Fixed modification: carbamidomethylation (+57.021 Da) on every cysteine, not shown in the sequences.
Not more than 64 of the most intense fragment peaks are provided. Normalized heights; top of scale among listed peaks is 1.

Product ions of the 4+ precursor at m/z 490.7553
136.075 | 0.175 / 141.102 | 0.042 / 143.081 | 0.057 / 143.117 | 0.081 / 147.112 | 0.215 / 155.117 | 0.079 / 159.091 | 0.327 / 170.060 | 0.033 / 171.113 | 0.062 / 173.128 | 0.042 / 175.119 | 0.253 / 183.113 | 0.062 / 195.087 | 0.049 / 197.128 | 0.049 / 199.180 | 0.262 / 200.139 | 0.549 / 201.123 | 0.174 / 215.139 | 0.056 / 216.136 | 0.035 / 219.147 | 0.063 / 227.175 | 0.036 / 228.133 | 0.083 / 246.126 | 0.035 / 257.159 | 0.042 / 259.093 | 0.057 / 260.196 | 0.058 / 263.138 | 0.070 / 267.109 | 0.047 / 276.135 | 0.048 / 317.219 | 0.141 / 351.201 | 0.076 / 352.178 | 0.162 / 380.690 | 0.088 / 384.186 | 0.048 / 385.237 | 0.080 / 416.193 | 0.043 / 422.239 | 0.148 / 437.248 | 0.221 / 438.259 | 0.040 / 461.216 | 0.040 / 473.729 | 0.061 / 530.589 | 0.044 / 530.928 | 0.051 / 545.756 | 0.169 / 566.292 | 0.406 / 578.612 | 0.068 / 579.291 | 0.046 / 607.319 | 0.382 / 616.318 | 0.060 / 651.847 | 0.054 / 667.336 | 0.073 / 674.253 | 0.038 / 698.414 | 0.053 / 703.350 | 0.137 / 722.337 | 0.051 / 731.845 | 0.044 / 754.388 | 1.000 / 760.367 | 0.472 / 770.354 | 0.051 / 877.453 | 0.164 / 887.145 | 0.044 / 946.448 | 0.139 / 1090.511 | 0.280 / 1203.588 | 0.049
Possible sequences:
1. ILGSKEEIGSWGHEYVR (confidence 0.99)
Mods: none; Monoisotopic mass: 1958.9850 Da; Precursor error: +3.6 ppm; Bonds covered: 10 of 16; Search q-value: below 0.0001; Protein match: 26S proteasome non-ATPase regulatory subunit 2 (MEDL_37370, A0A8S3T0I4); Neutral mass: 1958.992 Da; Residues the ladder does not order: G3-S4, K5-E7, G9-S10, Y15-V16
Peak identities:
* 136.075 = immonium Y
* 143.117 = LG-CO internal
* 159.091 = immonium W
* 171.113 = LG internal
* 175.119 = y1
* 195.087 = GH internal
* 199.180 = a2
* 227.175 = b2
* 257.159 = y2-NH3
* 259.093 = EE internal
* 263.138 = YV internal
* 267.109 = HE internal
* 352.178 = y5^2
* 380.690 = y6^2
* 437.248 = y3
* 473.729 = y7^2
* 530.589 = y13^3
* 530.928 = y13^3 M+1
* 545.756 = y9^2
* 566.292 = y4
* 578.612 = y15^3
* 703.350 = y5
* 722.337 = y12-H2O^2
* 760.367 = y6
* 946.448 = y7
* 1090.511 = y9
* 1203.588 = y10

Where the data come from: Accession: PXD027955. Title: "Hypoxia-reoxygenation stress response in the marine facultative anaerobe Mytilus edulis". The sample was sourced from Mytilus edulis. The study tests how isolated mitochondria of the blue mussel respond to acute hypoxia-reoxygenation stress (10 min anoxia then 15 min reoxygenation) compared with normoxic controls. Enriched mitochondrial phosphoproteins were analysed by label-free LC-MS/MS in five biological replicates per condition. Experimental condition: material: digestive gland mitochondria; extract: phosphoprotein enrichment; treatment: normoxic control. enzyme=trypsin. MS instrument: Q Exactive.